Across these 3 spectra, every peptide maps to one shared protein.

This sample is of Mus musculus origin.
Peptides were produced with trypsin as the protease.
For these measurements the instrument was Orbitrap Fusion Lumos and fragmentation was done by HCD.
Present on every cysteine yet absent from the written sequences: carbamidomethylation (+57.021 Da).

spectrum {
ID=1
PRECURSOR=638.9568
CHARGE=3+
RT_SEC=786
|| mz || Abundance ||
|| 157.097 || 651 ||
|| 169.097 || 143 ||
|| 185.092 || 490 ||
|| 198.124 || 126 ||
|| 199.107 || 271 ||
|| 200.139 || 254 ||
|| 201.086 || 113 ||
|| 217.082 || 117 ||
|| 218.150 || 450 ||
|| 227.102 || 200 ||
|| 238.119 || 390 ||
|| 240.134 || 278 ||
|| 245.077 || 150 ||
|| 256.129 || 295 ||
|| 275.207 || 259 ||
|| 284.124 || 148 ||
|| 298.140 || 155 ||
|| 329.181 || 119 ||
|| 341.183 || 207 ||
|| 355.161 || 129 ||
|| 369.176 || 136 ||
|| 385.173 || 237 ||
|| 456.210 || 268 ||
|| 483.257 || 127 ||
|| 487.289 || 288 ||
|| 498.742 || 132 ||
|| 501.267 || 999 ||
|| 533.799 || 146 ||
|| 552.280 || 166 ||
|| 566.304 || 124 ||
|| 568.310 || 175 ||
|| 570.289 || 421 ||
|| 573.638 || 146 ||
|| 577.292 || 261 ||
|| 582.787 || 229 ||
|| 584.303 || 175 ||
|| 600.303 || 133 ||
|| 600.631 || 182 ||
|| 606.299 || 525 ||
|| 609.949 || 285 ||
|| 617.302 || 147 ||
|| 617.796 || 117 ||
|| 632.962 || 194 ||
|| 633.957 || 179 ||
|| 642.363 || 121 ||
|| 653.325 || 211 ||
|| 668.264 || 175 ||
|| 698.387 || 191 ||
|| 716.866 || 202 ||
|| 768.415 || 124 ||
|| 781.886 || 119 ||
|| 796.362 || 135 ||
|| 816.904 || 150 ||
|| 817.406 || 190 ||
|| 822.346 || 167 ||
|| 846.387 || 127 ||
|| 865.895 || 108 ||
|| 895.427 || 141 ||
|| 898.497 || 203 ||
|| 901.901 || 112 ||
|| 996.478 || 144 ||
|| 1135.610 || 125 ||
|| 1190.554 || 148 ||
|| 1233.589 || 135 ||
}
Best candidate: SPAEAKS[+79.9663]PATVKS[+79.9663]PGEAK [99%]
Identified fragments: 157.097 -> a2 | 169.097 -> internal PA | 185.092 -> b2 | 200.139 -> y2-H2O | 201.086 -> internal AE | 218.150 -> y2 | 238.119 -> b3-H2O | 256.129 -> b3 | 284.124 -> internal PGE | 298.140 -> internal PAE | 329.181 -> y3-H2O | 355.161 -> internal PGEA | 369.176 -> internal PAEA | 385.173 -> b4 | 456.210 -> b5 | 483.257 -> y5-H2O | 498.742 -> y9(2+) | 501.267 -> y5 | 533.799 -> y11-H3PO4(2+) | 570.289 -> y6-H3PO4 | 582.787 -> y11(2+) | 584.303 -> b6 | 606.299 -> p-H3PO4(3+) | 609.949 -> y17(3+) | 617.302 -> y12-H3PO4(2+) | 632.962 -> p-H2O(3+) | 653.325 -> b7-H3PO4 | 668.264 -> y6 | 698.387 -> y7-H3PO4 | 716.866 -> y14-H3PO4(2+) | 796.362 -> y7 | 816.904 -> y16-H3PO4(2+) | 817.406 -> y16-H3PO4(2+) M+1 | 865.895 -> y16(2+) | 895.427 -> y8 | 898.497 -> y9-H3PO4 | 996.478 -> y9 | 1233.589 -> y12-H3PO4

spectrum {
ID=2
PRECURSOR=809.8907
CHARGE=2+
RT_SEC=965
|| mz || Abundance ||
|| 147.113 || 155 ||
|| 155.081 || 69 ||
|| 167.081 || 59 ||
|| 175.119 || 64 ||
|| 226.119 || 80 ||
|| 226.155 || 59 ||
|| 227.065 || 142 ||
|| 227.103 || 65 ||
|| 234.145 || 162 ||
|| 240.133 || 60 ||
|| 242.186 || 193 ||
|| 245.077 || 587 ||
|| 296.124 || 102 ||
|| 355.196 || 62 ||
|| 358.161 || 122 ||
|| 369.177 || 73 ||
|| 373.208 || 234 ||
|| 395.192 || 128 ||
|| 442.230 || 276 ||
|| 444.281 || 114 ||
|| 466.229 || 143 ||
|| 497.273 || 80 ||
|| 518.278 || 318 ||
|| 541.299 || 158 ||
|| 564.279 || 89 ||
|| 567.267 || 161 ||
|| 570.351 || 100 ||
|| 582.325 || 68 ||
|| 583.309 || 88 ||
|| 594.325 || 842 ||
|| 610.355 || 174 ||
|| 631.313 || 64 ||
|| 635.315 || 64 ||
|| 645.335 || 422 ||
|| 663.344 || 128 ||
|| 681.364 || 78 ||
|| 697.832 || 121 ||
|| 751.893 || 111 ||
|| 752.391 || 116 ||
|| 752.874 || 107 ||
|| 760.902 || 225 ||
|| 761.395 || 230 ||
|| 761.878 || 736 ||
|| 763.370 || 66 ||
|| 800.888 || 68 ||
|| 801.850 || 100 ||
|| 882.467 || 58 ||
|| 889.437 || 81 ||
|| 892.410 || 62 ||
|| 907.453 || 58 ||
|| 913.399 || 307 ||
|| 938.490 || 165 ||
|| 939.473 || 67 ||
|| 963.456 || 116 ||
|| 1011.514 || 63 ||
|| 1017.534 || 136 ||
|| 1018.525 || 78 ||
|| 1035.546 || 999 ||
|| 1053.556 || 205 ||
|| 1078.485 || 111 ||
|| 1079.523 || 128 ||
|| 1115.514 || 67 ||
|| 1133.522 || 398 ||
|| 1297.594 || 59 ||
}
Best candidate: EDIKPPAEAKS[+79.9663]PEK [99%]
Identified fragments: 147.113 -> y1 | 226.155 -> internal KP | 227.065 -> b2-H2O | 227.103 -> internal PE | 242.186 -> internal IK | 245.077 -> b2 | 355.196 -> y3-H2O | 358.161 -> b3 | 369.177 -> internal PAEA | 373.208 -> y3 | 395.192 -> internal PPAE | 442.230 -> y4-H3PO4 | 466.229 -> internal PPAEA | 497.273 -> internal PAEAK | 518.278 -> y10-H3PO4(2+) | 567.267 -> y10(2+) | 582.325 -> y11-H3PO4(2+) | 583.309 -> b5 | 594.325 -> internal PPAEAK | 631.313 -> y11(2+) | 760.902 -> p-H3PO4(2+) | 800.888 -> p-H2O(2+) | 938.490 -> y9-H3PO4 | 1035.546 -> y10-H3PO4 | 1115.514 -> y10-H2O | 1133.522 -> y10

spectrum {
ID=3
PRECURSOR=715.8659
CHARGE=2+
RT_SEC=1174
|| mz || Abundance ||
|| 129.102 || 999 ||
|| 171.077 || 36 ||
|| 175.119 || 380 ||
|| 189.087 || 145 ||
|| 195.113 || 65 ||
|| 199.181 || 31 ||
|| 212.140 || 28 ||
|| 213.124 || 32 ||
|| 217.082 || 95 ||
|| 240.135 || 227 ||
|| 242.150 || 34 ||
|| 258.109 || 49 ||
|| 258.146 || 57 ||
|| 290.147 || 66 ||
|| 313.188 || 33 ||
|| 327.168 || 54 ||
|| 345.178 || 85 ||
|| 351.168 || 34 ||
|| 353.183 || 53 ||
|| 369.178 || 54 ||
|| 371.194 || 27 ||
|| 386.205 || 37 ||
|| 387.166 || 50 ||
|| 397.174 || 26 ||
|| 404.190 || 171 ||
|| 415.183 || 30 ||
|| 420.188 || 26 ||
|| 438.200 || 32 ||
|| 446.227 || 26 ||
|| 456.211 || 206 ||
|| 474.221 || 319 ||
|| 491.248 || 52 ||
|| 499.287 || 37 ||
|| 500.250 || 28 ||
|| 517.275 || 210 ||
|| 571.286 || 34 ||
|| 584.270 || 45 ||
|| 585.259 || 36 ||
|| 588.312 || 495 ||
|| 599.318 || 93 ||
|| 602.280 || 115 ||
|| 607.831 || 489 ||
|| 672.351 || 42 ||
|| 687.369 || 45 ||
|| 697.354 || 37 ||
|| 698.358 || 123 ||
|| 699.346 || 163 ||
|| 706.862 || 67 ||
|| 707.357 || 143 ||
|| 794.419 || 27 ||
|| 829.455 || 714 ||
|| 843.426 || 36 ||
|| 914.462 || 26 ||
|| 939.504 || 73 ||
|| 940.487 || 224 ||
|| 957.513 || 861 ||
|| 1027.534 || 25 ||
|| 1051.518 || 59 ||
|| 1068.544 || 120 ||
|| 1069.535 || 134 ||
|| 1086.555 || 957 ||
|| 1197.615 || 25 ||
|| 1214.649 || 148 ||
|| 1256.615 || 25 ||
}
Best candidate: SEKEQLQALNDR [99%]
Identified fragments: 175.119 -> y1 | 189.087 -> a2 | 217.082 -> b2 | 240.135 -> internal EK-H2O | 242.150 -> internal QL | 258.109 -> internal EQ | 258.146 -> internal EK | 290.147 -> y2 | 313.188 -> internal LQA | 327.168 -> b3-H2O | 345.178 -> b3 | 353.183 -> internal EQL-H2O | 371.194 -> internal EQL | 386.205 -> internal KEQ | 387.166 -> y3-NH3 | 404.190 -> y3 | 446.227 -> a4 | 456.211 -> b4-H2O | 474.221 -> b4 | 499.287 -> internal KEQL | 500.250 -> y4-NH3 | 517.275 -> y4 | 584.270 -> b5-H2O | 585.259 -> b5-NH3 | 588.312 -> y5 | 599.318 -> y10-NH3(2+) | 602.280 -> b5 | 607.831 -> y10(2+) | 672.351 -> y11(2+) | 697.354 -> b6-H2O | 698.358 -> y6-H2O | 699.346 -> y6-NH3 | 706.862 -> p-H2O(2+) | 707.357 -> p-NH3(2+) | 829.455 -> y7 | 843.426 -> b7 | 914.462 -> b8 | 939.504 -> y8-H2O | 940.487 -> y8-NH3 | 957.513 -> y8 | 1068.544 -> y9-H2O | 1069.535 -> y9-NH3 | 1086.555 -> y9 | 1197.615 -> y10-NH3 | 1214.649 -> y10 | 1256.615 -> b11

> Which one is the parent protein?
Neurofilament heavy polypeptide (Nefh, P19246).

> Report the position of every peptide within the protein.
SEKEQLQALNDR (94-105), SPAEAKSPATVKSPGEAK (631-648), EDIKPPAEAKSPEK (799-812).

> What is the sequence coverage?
44 of 1090 residues, which is 4%.